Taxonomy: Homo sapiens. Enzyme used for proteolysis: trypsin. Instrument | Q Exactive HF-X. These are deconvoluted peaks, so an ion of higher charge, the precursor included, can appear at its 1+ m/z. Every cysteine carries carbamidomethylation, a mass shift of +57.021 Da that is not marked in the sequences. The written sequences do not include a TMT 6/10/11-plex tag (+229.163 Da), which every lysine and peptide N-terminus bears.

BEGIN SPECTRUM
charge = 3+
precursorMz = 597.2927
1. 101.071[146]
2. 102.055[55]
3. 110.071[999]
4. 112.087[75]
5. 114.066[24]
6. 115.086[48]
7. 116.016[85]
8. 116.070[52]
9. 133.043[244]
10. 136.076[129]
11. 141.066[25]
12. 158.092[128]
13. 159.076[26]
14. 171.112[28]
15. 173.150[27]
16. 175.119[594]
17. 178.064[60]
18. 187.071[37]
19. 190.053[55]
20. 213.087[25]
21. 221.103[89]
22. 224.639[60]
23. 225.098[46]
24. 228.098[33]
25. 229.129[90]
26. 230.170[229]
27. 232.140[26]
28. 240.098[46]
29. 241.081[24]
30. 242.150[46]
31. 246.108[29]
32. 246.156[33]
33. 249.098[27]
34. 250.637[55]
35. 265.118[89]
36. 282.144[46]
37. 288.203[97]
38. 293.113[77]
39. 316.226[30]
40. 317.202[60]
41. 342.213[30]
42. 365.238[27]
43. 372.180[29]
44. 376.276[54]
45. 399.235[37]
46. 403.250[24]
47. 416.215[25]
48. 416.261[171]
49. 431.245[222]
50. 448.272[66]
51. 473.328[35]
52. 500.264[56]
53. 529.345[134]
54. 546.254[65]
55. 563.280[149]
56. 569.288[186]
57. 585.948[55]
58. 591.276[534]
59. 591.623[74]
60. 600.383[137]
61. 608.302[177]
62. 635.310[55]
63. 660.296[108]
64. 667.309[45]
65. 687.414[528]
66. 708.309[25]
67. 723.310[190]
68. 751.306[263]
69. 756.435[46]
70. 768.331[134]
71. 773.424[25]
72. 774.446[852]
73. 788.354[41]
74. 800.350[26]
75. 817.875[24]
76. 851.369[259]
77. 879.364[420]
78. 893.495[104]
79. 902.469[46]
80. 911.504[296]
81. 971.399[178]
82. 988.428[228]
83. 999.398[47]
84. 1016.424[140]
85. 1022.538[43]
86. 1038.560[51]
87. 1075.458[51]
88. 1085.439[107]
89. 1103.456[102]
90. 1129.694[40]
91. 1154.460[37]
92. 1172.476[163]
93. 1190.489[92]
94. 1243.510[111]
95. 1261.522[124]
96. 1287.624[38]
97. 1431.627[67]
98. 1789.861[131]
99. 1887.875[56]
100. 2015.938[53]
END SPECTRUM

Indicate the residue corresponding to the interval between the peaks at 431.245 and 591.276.
Here the gap is 160.031, a match for cysteine (C) with carbamidomethylation with its residue mass of 160.031.

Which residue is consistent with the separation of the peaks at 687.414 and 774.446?
The gap comes to 87.032. The residue that fits is serine (S), residue mass 87.032.

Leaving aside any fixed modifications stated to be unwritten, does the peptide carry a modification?
No reportable modification.

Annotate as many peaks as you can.
175.119: y_1 +R | 246.156: y_2 +A | 416.261: y_4 +GL | 529.345: y_5 +L | 600.383: y_6 +A | 687.414: y_7 +S | 774.446: y_8 +S | 911.504: y_9 +H | 317.202: b_1 +S | 431.245: b_2 +N | 591.276: b_3 +C | 751.306: b_4 +C | 879.364: b_5 +Q | 1016.424: b_6 +H | 1103.456: b_7 +S | 1190.489: b_8 +S | 1261.522: b_9 +A | 1431.627: b_11 +LG | 158.092: y_1-NH3 | 229.129: y_2-NH3 | 342.213: y_3-NH3 | 399.235: y_4-NH3 | 756.435: y_8-H2O | 893.495: y_9-H2O | 1022.538: y_10-NH3 | 999.398: b_6-NH3 | 1085.439: b_7-H2O | 1172.476: b_8-H2O | 1243.510: b_9-H2O | 403.250: a_2 | 563.280: a_3 | 723.310: a_4 | 851.369: a_5 | 988.428: a_6 | 1075.458: a_7 | 591.623: p-NH3(3+) | 1789.861: p | 141.066: SA-H2O internal | 159.076: SA internal | 171.112: LG internal | 225.098: HS internal | 228.098: SSA-H2O internal | 242.150: ALG internal | 246.108: SSA internal | 101.071: immonium Q | 110.071: immonium H | 112.087: immonium R-NH3 | 133.043: immonium C(cam) | 230.170: tag ion

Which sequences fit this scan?
#1 SNCCQHSSALGLAR [very strong]

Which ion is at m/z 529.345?
Peak at m/z 529.345, assigned y_5: the last 5 residues (LGLAR), charge 1+.